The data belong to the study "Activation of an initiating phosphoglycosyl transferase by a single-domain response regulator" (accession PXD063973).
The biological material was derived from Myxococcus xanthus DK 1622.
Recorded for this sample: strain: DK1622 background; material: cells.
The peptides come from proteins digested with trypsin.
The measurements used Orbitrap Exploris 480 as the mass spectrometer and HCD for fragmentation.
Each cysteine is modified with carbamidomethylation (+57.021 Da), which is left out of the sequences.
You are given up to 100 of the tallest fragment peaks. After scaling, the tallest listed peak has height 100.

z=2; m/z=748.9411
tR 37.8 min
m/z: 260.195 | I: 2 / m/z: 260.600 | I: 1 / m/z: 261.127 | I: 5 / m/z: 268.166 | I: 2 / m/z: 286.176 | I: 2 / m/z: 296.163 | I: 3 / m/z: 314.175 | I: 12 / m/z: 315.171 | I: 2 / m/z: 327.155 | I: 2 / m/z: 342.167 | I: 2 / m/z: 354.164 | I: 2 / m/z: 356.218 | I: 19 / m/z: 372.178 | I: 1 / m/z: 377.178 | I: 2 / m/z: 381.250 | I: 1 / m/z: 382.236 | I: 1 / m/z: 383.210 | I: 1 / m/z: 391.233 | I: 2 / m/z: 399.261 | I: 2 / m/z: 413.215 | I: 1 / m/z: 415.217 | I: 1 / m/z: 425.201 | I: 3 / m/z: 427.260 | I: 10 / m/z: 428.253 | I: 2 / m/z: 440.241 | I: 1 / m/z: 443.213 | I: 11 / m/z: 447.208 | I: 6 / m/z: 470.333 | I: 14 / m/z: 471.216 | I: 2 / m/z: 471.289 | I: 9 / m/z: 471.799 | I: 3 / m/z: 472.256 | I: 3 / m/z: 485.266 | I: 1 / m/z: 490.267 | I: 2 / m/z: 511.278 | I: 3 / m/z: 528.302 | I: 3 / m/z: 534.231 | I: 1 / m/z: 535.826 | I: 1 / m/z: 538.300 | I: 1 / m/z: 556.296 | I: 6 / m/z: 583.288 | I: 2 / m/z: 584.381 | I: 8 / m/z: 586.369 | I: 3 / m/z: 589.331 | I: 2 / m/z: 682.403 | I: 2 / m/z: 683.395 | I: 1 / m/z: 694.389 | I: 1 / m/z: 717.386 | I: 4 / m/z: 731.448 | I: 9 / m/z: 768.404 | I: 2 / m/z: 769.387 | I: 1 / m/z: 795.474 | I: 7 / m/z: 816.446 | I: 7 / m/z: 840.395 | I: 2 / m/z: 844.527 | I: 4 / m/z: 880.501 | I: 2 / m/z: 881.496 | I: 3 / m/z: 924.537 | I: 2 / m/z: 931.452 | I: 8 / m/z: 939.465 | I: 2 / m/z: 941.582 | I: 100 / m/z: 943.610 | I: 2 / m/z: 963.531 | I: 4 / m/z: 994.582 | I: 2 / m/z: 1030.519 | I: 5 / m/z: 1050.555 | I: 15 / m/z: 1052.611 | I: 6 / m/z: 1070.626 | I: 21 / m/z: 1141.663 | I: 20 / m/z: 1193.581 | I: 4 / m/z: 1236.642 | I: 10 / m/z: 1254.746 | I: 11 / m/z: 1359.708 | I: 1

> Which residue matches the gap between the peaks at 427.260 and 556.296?
The match is glutamate (E): gap 129.036, residue mass 129.043.

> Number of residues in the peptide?
The peptide has 13 residues.

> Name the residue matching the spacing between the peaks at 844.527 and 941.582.
A residue mass of 97.053, that of proline (P), matches the observed gap of 97.055.

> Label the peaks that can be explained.
- y2, 260.195
- y4, 470.333
- y5, 584.381
- y6, 731.448
- y7, 844.527
- y8, 941.582
- y8++, 471.289
- y9, 1070.626
- y9++, 535.826
- y10, 1141.663
- y11, 1254.746
- b3, 356.218
- b4, 427.260
- b5, 556.296
- y8-NH3, 924.537
- y9-H2O, 1052.611
- y12-H2O++, 683.395
- a4, 399.261
- a5, 528.302
- int(ELAE), 443.213
- int(PLFN), 472.256

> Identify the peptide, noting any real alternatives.
LELAEPLFNPLLK - confident
Probable co-eluting peptide: MNPSELPAVLYVDDDALNLR [z=3] - y5 586.369, b8 840.395, y8 931.452, b9 939.465, y9 1030.519, y10 1193.581